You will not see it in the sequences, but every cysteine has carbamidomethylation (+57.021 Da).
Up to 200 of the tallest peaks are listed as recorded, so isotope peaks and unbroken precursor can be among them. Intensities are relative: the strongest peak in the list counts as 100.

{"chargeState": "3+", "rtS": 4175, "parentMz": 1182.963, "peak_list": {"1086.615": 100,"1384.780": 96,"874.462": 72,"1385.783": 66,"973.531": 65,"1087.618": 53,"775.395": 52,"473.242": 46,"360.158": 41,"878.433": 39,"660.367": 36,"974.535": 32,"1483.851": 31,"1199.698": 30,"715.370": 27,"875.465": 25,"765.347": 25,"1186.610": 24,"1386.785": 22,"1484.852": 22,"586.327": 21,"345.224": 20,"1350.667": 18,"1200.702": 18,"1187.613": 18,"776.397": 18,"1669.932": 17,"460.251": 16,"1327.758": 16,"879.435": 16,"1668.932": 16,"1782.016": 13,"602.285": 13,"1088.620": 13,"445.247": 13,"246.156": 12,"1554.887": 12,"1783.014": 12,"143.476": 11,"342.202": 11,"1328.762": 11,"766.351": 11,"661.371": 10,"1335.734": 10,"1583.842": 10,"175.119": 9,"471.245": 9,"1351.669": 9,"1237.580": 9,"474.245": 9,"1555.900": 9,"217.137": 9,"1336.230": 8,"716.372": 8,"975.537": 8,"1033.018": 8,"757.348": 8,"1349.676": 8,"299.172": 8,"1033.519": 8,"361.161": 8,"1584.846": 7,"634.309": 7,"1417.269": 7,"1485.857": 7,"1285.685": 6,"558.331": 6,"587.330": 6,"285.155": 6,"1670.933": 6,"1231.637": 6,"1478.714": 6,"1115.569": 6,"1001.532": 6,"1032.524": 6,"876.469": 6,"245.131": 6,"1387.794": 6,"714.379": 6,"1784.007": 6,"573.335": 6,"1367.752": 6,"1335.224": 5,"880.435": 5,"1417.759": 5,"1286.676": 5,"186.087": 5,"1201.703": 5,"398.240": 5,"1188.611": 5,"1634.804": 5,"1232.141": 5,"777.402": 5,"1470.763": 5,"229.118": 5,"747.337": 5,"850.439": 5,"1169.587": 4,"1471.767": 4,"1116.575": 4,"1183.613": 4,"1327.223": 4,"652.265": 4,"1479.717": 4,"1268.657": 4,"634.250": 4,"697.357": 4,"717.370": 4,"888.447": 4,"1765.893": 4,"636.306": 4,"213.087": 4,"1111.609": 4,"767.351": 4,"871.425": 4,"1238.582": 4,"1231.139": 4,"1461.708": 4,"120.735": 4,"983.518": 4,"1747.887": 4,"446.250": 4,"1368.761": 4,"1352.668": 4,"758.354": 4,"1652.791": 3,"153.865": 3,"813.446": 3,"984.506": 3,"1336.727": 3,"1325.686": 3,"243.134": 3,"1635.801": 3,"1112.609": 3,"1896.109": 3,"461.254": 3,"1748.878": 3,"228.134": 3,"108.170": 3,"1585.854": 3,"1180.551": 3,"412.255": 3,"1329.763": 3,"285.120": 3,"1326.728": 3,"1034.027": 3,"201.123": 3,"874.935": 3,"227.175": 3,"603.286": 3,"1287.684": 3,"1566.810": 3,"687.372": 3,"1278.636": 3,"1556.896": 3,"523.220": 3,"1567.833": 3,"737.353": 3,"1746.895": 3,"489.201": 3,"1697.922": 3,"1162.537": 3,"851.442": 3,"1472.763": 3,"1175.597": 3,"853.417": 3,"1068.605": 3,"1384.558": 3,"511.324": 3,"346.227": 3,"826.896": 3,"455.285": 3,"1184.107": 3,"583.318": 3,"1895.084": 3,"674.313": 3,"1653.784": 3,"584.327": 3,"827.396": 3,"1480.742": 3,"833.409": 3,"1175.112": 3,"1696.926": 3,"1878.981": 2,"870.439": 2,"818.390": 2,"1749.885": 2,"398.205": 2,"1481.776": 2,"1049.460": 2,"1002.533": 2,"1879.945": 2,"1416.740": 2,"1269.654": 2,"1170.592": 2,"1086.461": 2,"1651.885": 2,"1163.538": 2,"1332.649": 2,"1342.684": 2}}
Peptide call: MIDLIEYPDFISNTILNAVGQILVVDSLDVAR (almost certain, 99%)
Mods: none | Elemental formula: C160H260N38O50S | Calculated mass: 3545.8691 Da | Matched intensity: 75% | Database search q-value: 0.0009 | Measured neutral mass: 3545.867 Da
Interpreted peaks: 175.119 = y1 | 186.087 = internal-NA | 201.123 = internal-IS | 213.087 = internal-PD | 217.137 = a2 | 227.175 = internal-LI | 228.134 = internal-LN | 229.118 = internal-ID | 243.134 = internal-IE | 245.131 = b2 | 246.156 = y2 | 285.155 = internal-NAV | 299.172 = internal-LNA | 342.202 = internal-IDL | 345.224 = y3 | 346.227 = y3 M+1 | 360.158 = b3 | 361.161 = b3 M+1 | 398.240 = internal-LNAV | 412.255 = internal-ILNA | 445.247 = a4 | 446.250 = a4 M+1 | 455.285 = internal-IDLI | 460.251 = y4 | 461.254 = y4 M+1 | 471.245 = internal-DLIE | 473.242 = b4 | 474.245 = b4 M+1 | 523.220 = internal-YPDF | 558.331 = a5 | 573.335 = y5 | 586.327 = b5 | 587.330 = b5 M+1 | 660.367 = y6 | 661.371 = y6 M+1 | 674.313 = internal-PDFISN | 687.372 = a6 | 697.357 = b6-H2O | 715.370 = b6 | 716.372 = b6 M+1 | 717.370 = b6 M+2 | 775.395 = y7 | 776.397 = y7 M+1 | 777.402 = y7 M+2 | 850.439 = a7 | 851.442 = a7 M+1 | 874.462 = y8 | 875.465 = y8 M+1 | 876.469 = y8 M+2 | 878.433 = b7 | 879.435 = b7 M+1 | 880.435 = b7 M+2 | 973.531 = y9 | 974.535 = y9 M+1 | 975.537 = y9 M+2 | 1068.605 = y10-H2O | 1086.615 = y10 | 1087.618 = y10 M+1 | 1088.620 = y10 M+2 | 1199.698 = y11 | 1200.702 = y11 M+1 | 1201.703 = y11 M+2 | 1237.580 = b10 | 1238.582 = b10 M+1 | 1327.758 = y12 | 1328.762 = y12 M+1 | 1329.763 = y12 M+2 | 1332.649 = b11-H2O | 1335.224 = y25(2+) | 1335.734 = y25(2+) M+1 | 1336.230 = y25(2+) M+2 | 1336.727 = y25(2+) M+3 | 1350.667 = b11 | 1351.669 = b11 M+1 | 1352.668 = b11 M+2 | 1367.752 = y13-NH3 | 1368.761 = y13-NH3 M+1 | 1384.780 = y13 | 1385.783 = y13 M+1 | 1386.785 = y13 M+2 | 1387.794 = y13 M+3 | 1483.851 = y14 | 1484.852 = y14 M+1 | 1485.857 = y14 M+2 | 1554.887 = y15 | 1555.900 = y15 M+1 | 1556.896 = y15 M+2 | 1651.885 = y30(2+) | 1652.791 = b14 | 1653.784 = b14 M+1 | 1668.932 = y16 | 1669.932 = y16 M+1 | 1670.933 = y16 M+2 | 1782.016 = y17 | 1783.014 = y17 M+1 | 1784.007 = y17 M+2 | 1895.084 = y18

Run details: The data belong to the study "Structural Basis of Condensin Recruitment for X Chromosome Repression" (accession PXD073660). The biological source of the sample is Caenorhabditis elegans. Recombinant proteins cross-linked with 0.5 mM BS3, cross-linked bands excised from SDS-PAGE, in-gel trypsin digest; Vanquish Neo with 50 cm µPAC Neo column, 60 min gradient; Orbitrap Ascend DDA, stepped HCD. Conditions of this sample: treatment: BS3 cross-linking; dose: 0.5 mM BS3; extract: in-gel trypsin digest of cross-linked bands. Protein digestion was performed with trypsin. Instrument used: Orbitrap Ascend.